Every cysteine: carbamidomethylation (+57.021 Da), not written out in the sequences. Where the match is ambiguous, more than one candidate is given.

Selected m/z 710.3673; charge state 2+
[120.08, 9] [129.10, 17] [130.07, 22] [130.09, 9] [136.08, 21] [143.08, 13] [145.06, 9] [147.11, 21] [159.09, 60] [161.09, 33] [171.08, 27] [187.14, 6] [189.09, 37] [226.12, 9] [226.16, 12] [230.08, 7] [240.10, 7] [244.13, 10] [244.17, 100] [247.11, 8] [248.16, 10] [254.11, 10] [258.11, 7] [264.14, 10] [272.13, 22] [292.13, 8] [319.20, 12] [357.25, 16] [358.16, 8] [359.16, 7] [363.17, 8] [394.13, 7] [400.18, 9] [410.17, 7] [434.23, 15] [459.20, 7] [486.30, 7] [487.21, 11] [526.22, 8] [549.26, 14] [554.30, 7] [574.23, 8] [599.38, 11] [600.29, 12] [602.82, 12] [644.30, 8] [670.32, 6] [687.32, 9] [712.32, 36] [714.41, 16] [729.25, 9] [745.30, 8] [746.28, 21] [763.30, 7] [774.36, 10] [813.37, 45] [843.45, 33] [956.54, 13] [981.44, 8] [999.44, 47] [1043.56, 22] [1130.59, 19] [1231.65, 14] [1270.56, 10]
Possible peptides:
* TSTSSLEDLEIPK - very high, 99%
Mods: none
Chemical formula: C60H102N14O25
Monoisotopic mass: 1418.7141 Da
Error: +4.2 ppm
Explained intensity: 44%
Bonds covered: 11 of 12
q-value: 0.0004
Precursor neutral mass: 1418.720 Da
Peak labels:
* 129.10 = y1-H2O
* 130.09 = y1-NH3
* 147.11 = y1
* 161.09 = a2
* 171.08 = b2-H2O
* 189.09 = b2
* 226.16 = y2-H2O
* 244.17 = y2
* 272.13 = b3-H2O
* 357.25 = y3
* 358.16 = internal LED
* 359.16 = b4-H2O
* 486.30 = y4
* 487.21 = internal EDLE
* 599.38 = y5
* 714.41 = y6
* 843.45 = y7
* 956.54 = y8
* 1043.56 = y9
* 1130.59 = y10
* 1231.65 = y11

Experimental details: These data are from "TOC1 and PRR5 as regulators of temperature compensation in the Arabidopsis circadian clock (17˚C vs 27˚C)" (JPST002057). organism=Arabidopsis thaliana. The sample was digested using trypsin. Spectra were acquired by HCD fragmentation; the instrument was Orbitrap Exploris 480.